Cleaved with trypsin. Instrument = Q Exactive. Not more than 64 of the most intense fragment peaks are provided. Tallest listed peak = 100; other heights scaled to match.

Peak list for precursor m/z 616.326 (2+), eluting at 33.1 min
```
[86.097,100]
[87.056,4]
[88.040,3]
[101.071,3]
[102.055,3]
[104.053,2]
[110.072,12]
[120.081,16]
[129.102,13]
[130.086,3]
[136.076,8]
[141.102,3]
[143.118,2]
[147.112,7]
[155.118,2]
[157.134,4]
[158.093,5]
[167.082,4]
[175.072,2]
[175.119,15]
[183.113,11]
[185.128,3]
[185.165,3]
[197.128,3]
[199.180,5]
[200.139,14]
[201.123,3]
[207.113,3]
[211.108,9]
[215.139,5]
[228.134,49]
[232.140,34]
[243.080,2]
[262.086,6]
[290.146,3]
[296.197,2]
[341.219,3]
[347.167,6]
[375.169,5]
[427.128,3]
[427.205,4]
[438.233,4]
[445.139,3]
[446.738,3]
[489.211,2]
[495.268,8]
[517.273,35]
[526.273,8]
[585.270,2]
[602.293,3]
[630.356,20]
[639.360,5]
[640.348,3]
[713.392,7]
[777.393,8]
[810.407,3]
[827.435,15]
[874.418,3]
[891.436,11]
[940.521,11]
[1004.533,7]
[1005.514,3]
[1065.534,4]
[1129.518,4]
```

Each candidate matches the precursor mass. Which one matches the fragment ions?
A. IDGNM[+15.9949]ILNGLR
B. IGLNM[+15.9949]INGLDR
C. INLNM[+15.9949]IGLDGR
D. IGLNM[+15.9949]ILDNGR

It is C, INLNM[+15.9949]IGLDGR. Matches (b and y ions) = 1 for A, 2 for B, 10 for C and 2 for D.

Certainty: firm, 99%
Fragment annotation: {"86.10": "L/I immonium", "87.06": "N immonium", "88.04": "D immonium", "104.05": "M immonium", "158.09": "y1-NH3", "175.12": "y1", "200.14": "a2", "211.11": "b2-NH3", "228.13": "b2", "232.14": "y2", "262.09": "NM[+15.9949] internal", "341.22": "b3", "347.17": "y3", "375.17": "LNM[+15.9949] internal", "438.23": "b4-NH3", "489.21": "NLNM[+15.9949] internal", "517.27": "y5", "585.27": "b5-NH3", "602.29": "b5", "630.36": "y6", "713.39": "y7-CH4SO", "777.39": "y7", "827.44": "y8-CH4SO", "891.44": "y8", "940.52": "y9-CH4SO"}